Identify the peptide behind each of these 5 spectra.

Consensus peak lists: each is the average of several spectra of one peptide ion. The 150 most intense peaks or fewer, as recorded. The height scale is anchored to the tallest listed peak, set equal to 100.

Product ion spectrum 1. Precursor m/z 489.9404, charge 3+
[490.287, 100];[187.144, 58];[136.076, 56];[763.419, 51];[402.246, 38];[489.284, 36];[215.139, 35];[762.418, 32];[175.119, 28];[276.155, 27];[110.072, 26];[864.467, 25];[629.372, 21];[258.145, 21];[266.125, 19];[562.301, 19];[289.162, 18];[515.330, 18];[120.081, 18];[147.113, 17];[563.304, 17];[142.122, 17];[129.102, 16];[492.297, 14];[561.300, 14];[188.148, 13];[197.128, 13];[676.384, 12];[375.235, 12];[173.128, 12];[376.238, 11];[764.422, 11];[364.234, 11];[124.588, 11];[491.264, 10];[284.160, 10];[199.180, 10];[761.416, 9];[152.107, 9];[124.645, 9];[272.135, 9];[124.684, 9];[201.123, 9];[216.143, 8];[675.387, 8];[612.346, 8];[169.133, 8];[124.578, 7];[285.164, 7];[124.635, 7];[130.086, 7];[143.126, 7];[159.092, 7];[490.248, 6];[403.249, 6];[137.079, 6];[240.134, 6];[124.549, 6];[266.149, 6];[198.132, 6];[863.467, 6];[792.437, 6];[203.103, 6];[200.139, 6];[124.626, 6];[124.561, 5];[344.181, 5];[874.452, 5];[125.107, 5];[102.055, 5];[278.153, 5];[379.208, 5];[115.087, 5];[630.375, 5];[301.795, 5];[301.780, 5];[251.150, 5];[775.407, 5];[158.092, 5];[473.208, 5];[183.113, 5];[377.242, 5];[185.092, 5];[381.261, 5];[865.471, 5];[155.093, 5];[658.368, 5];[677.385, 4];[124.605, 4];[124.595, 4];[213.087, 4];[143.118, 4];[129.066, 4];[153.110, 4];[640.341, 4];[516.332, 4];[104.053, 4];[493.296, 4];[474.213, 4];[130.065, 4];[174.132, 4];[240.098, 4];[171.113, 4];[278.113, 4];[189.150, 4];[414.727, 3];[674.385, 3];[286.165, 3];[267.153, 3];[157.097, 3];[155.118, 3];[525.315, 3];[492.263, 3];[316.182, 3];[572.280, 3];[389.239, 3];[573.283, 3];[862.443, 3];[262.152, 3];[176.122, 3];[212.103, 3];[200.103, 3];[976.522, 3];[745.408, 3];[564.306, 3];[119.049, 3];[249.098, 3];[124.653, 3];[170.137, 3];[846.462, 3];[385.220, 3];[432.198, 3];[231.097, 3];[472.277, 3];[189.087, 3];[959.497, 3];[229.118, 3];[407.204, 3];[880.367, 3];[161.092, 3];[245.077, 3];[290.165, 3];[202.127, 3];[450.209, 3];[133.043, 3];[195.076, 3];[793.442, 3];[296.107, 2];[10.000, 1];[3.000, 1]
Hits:
1. LIHQPSYNLLNR, near certain
Modifications: none
Bond coverage: 8 of 11
Taxon: Escherichia coli
Annotation: 175.119: y1, 289.162: y2, 402.246: y3, 515.330: y4, 629.372: y5, 792.437: y6, 976.522: y8, 364.234: b3, 492.297: b4, 676.384: b6, 158.092: y1-NH3, 272.135: y2-NH3, 385.220: y3-NH3, 612.346: y5-NH3, 775.407: y6-NH3, 862.443: y7-NH3, 959.497: y8-NH3, 658.368: b6-H2O, 199.180: a2, 379.208: int. IHQ, 450.209: int. HQPS, 110.072: imm. H, 136.076: imm. Y, 137.079: imm. Y 13C, 176.122: y1 13C, 290.165: y2 13C, 403.249: y3 13C, 493.296: b4 13C, 516.332: y4 13C, 630.375: y5 13C, 677.385: b6 13C, 793.442: y6 13C

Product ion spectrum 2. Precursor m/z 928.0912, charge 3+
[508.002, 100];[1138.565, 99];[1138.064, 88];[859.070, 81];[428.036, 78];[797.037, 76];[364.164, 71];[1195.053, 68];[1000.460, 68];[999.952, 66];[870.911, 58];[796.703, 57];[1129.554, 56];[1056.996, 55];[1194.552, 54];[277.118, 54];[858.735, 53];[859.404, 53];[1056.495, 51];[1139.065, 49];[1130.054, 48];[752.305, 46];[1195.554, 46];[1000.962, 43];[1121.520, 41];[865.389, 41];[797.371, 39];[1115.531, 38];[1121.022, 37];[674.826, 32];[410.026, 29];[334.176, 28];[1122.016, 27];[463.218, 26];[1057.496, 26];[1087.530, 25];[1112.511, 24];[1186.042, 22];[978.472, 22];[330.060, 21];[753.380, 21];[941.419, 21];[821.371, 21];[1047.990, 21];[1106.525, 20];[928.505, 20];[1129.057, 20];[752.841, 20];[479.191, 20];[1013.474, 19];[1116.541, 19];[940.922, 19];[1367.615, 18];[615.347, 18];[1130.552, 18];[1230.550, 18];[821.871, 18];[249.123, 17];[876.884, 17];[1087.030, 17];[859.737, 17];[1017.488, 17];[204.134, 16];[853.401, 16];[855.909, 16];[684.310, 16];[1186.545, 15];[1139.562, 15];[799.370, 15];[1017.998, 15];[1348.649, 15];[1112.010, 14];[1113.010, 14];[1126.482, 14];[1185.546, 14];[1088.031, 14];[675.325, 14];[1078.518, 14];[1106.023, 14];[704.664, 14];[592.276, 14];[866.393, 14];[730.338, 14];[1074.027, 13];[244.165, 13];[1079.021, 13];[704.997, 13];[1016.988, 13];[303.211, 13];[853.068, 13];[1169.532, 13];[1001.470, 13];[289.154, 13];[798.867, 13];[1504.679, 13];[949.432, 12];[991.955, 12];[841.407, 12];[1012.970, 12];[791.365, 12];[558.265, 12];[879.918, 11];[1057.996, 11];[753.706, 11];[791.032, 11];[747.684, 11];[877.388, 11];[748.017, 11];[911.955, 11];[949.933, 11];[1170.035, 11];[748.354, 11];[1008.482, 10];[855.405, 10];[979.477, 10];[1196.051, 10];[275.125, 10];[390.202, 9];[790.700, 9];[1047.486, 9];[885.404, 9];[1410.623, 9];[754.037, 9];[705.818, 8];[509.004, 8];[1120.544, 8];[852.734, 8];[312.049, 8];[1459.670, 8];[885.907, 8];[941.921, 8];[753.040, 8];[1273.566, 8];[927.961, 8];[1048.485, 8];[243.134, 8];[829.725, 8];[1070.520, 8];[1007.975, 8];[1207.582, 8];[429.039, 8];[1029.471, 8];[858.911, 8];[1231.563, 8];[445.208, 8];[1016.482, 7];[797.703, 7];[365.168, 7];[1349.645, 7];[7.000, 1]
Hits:
1. KS(ph)VFELTQQHHHDHLIC(cam)LDC(cam)GK, near certain
Modifications: phosphorylation on S2, carbamidomethylation on C17 and carbamidomethylation on C20
Bond coverage: 19 of 21
Taxon: Escherichia coli
Annotation: 204.134: y2, 364.164: y3, 479.191: y4, 592.276: y5, 752.305: y6, 865.389: y7, 978.472: y8, 1115.531: y9, 558.265: y9++, 1230.550: y10, 1367.615: y11, 684.310: y11++, 1504.679: y12, 752.841: y12++, 821.371: y13++, 949.432: y15++, 999.952: y16++, 1056.495: y17++, 1121.022: y18++, 1194.552: y19++, 796.703: y19+++, 829.725: y20+++, 885.404: b7, 1013.474: b8, 876.884: y14-NH3++, 940.922: y15-NH3++, 1047.486: y17-H2O++, 1047.990: y17-NH3++, 1112.010: y18-H2O++, 1112.511: y18-NH3++, 1185.546: y19-H2O++, 1186.042: y19-NH3++, 390.202: int. FEL, 365.168: y3 13C, 797.037: y19+++ 13C, 797.371: y19+++ 13C2, 797.703: y19+++ 13C3, 821.871: y13++ 13C, 866.393: y7 13C, 877.388: y14-NH3++ 13C, 941.419: y15-NH3++ 13C, 941.921: y15-NH3++ 13C2, 949.933: y15++ 13C, 979.477: y8 13C, 1000.460: y16++ 13C, 1000.962: y16++ 13C2, 1001.470: y16++ 13C3, 1048.485: y17-NH3++ 13C, 1056.996: y17++ 13C, 1057.496: y17++ 13C2, 1057.996: y17++ 13C3, 1113.010: y18-NH3++ 13C, 1116.541: y9 13C, 1121.520: y18++ 13C, 1122.016: y18++ 13C2, 1186.545: y19-NH3++ 13C, 1195.053: y19++ 13C, 1195.554: y19++ 13C2, 1196.051: y19++ 13C3, 1231.563: y10 13C

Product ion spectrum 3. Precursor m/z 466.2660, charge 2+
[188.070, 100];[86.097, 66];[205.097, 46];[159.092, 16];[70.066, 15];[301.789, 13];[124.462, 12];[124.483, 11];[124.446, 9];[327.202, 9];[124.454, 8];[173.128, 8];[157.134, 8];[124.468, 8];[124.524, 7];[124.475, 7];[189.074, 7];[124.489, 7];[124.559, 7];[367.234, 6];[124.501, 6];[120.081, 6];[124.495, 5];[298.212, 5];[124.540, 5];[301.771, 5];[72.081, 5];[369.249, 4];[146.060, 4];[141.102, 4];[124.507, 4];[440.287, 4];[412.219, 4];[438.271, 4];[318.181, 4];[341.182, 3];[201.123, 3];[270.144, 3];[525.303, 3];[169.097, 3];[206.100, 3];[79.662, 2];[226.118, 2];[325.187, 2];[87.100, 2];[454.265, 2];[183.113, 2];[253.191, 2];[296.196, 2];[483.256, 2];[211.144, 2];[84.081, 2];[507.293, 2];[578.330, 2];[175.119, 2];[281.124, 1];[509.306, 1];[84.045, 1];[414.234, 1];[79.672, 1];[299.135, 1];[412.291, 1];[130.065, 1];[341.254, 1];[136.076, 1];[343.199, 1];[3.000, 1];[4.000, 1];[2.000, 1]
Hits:
1. LAIAASSLW, near certain
Modifications: none
Bond coverage: 5 of 8
Taxon: Escherichia coli
Annotation: 205.097: y1, 318.181: y2, 298.212: b3, 369.249: b4, 440.287: b5, 509.306: b6-H2O, 157.134: a2, 341.254: a4, 412.291: a5, 327.202: int. AIAA, 343.199: int. IAAS, 86.097: imm. L/I, 159.092: imm. W, 87.100: imm. L/I 13C, 206.100: y1 13C

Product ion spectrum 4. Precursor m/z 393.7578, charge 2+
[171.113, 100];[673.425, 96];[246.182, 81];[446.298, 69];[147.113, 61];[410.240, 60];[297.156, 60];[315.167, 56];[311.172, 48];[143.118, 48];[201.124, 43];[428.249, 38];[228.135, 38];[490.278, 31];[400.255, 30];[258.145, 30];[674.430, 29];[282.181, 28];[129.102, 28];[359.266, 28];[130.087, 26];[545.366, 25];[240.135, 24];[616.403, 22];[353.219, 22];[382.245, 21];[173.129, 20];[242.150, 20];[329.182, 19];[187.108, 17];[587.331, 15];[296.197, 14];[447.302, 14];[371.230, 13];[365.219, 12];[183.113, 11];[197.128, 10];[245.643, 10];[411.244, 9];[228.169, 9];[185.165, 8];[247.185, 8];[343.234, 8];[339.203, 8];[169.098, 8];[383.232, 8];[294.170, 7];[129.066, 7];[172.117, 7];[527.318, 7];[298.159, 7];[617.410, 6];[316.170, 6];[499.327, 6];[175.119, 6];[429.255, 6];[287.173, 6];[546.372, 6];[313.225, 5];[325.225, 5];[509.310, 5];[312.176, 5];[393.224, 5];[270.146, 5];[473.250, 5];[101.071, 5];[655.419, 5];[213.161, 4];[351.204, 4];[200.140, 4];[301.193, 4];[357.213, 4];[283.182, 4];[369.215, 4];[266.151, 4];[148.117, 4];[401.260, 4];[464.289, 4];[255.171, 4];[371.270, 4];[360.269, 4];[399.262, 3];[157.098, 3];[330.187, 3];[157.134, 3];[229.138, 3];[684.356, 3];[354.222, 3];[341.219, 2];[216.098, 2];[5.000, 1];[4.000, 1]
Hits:
1. LGAVSLVK, near certain
Modifications: none
Bond coverage: 7 of 7
Taxon: Escherichia coli
Annotation: 147.113: y1, 246.182: y2, 359.266: y3, 446.298: y4, 545.366: y5, 616.403: y6, 673.425: y7, 171.113: b2, 242.150: b3, 341.219: b4, 428.249: b5, 129.102: y1-H2O, 130.087: y1-NH3, 228.169: y2-H2O, 655.419: y7-H2O, 410.240: b5-H2O, 143.118: a2, 313.225: a4, 400.255: a5, 101.071: int. GA-CO, 129.066: int. GA, 169.098: int. VS-H2O, 173.129: int. SL-CO, 183.113: int. SL-H2O, 185.165: int. LV-CO, 187.108: int. VS, 201.124: int. SL, 213.161: int. LV, 228.135: int. GAV, 240.135: int. AVS-H2O, 258.145: int. AVS, 315.167: int. GAVS, 371.230: int. AVSL, 399.262: int. VSLV, 148.117: y1 13C, 172.117: b2 13C, 229.138: int. GAV 13C, 247.185: y2 13C, 316.170: int. GAVS 13C, 360.269: y3 13C, 401.260: a5 13C, 411.244: b5-H2O 13C, 429.255: b5 13C, 447.302: y4 13C, 546.372: y5 13C, 617.410: y6 13C, 674.430: y7 13C

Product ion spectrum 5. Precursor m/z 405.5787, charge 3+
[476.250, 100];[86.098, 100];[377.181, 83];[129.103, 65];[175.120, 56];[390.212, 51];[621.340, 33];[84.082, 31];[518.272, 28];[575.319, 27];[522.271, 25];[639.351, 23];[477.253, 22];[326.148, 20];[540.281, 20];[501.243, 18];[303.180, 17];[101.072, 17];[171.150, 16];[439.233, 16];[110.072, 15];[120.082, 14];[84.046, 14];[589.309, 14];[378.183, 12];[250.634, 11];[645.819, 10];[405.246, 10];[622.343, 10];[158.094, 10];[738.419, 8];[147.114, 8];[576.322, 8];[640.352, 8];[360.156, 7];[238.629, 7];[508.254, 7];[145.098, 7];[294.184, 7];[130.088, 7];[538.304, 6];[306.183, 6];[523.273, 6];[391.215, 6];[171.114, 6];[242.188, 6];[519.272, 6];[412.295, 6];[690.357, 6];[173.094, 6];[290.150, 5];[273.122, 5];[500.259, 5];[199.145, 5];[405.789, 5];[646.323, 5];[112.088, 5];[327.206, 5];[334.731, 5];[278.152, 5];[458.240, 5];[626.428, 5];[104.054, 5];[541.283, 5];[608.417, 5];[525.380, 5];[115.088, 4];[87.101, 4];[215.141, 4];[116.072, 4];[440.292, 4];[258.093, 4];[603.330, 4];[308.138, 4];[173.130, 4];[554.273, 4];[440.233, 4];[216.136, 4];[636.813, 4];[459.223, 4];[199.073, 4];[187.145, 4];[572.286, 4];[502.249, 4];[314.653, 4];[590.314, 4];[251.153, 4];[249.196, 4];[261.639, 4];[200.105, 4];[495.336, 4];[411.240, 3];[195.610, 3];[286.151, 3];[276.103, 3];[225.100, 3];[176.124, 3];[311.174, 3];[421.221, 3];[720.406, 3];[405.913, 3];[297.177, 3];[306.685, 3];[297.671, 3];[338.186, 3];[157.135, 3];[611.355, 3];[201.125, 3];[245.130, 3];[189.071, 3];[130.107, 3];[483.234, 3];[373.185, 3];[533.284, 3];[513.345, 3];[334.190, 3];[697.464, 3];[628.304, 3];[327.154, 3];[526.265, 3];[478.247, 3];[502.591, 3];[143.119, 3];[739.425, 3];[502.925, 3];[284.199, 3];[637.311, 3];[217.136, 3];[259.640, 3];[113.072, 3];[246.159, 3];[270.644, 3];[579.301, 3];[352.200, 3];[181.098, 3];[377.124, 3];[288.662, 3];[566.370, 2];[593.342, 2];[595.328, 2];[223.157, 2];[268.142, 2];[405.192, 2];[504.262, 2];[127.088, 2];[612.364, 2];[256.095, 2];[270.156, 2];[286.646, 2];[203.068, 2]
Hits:
1. LKVAITAQSGAR, near certain
Modifications: none
Bond coverage: 9 of 11
Taxon: Escherichia coli
Annotation: 175.120: y1, 246.159: y2, 303.180: y3, 390.212: y4, 195.610: y4++, 518.272: y5, 259.640: y5++, 589.309: y6, 690.357: y7, 242.188: b2, 412.295: b4, 525.380: b5, 626.428: b6, 697.464: b7, 158.094: y1-NH3, 286.151: y3-NH3, 373.185: y4-NH3, 500.259: y5-H2O, 501.243: y5-NH3, 250.634: y5-H2O++, 572.286: y6-NH3, 286.646: y6-NH3++, 608.417: b6-H2O, 273.122: int. QSG, 284.199: int. VAI, 84.046: imm. Q-NH3, 84.082: imm. K-NH3, 86.098: imm. L/I, 101.072: imm. Q, 112.088: imm. R-NH3, 87.101: imm. L/I 13C, 176.124: y1 13C, 391.215: y4 13C, 502.249: y5-NH3 13C, 519.272: y5 13C, 590.314: y6 13C

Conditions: The analysed material came from Escherichia coli. The experiment used HCD for fragmentation.